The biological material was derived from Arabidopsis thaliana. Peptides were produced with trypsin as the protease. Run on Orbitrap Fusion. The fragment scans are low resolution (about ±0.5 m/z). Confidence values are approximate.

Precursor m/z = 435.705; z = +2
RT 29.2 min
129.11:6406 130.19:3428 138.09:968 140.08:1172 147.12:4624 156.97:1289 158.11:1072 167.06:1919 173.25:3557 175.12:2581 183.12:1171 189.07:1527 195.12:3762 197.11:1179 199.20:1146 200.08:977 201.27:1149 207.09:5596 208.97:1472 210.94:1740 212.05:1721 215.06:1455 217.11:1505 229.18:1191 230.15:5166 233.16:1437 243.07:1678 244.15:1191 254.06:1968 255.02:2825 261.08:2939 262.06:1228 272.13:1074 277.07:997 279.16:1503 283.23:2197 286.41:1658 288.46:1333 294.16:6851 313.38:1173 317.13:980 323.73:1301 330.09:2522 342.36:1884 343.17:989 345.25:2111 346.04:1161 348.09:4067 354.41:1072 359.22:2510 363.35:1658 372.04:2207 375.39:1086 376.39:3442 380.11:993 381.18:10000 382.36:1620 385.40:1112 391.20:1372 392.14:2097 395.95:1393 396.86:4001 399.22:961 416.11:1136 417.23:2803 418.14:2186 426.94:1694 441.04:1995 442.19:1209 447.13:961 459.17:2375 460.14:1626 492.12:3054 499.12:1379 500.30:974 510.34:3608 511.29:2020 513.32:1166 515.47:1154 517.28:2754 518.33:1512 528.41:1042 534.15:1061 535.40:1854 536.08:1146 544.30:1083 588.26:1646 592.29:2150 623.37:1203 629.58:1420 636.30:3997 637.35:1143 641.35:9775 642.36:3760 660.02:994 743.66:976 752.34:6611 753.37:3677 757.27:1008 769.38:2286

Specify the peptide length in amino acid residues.
7 residues long.

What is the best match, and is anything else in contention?
1. TQMESFK, 0.99

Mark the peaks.
381.18 is y_3 | 641.35 is y_5 | 294.16 is y_2 | 129.11 is y_1-H2O | 230.15 is b_2 | 147.12 is y_1 | 642.36 is y_5 isotope | 510.34 is y_4 | 769.38 is y_6 | 426.94 is p-H2O++ | 382.36 is y_3 isotope

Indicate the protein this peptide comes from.
Isoleucine--tRNA ligase, chloroplastic/mitochondrial (OVA2, Q8RXK8), residues 234 to 240 (other genes whose proteins hold it: 4).

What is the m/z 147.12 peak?
You are looking at y_1 at m/z 147.12, which corresponds to the last residue (K), charge 1+.

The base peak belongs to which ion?
For m/z 381.18, the assignment is y_3: the last 3 residues (SFK), charge 1+.

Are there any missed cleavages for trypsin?
No site was missed.